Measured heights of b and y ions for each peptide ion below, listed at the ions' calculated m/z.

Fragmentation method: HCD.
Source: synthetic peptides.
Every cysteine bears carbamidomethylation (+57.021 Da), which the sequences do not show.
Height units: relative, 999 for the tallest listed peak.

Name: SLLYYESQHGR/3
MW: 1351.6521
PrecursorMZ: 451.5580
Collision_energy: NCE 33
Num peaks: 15
175.119 124 y1
201.123 541 b2
232.140 186 y2
292.649 87 y5^2
314.207 25 b3
357.170 75 y6^2
369.199 244 y3
438.702 385 y7^2
497.258 124 y4
520.233 291 y8^2
576.775 66 y9^2
584.290 721 y5
713.333 818 y6
876.396 999 y7
1039.459 134 y8

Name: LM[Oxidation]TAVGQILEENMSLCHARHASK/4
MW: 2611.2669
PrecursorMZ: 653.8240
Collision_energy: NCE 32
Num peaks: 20
147.113 305 y1
261.127 149 b2
362.174 119 b3
433.212 173 b4
433.213 173 y11^3
532.280 213 b5
540.280 146 y9^2
583.796 135 y10^2
589.301 244 b6
649.316 175 y11^2
706.338 483 y12^2
717.360 432 b7
770.859 370 y13^2
830.444 181 b8
835.380 999 y14^2
891.922 744 y15^2
948.464 154 y16^2
966.469 147 y8
1041.004 104 y18^2
1166.585 192 y10

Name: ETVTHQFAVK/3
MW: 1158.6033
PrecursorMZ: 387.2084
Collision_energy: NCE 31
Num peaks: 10
147.113 829 y1
246.181 187 y2
317.218 128 y3
365.206 726 y6^2
415.730 999 y7^2
464.287 141 y4
465.264 113 y8^2
592.345 390 y5
729.404 184 y6
830.452 119 y7

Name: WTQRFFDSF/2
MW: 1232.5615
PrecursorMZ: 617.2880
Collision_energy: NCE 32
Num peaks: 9
166.086 999 y1
253.118 406 y2
572.294 184 b4
818.383 123 y6
866.431 219 b6
946.442 614 y7
981.458 607 b7
1047.489 781 y8
1068.490 271 b8

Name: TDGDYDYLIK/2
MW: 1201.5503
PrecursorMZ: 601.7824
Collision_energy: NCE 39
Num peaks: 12
147.113 999 y1
217.082 294 b2
260.197 692 y2
373.281 297 y3
389.130 46 b4
536.344 240 y4
651.371 227 y5
667.221 36 b6
814.435 188 y6
929.461 110 y7
986.483 184 y8
1101.510 140 y9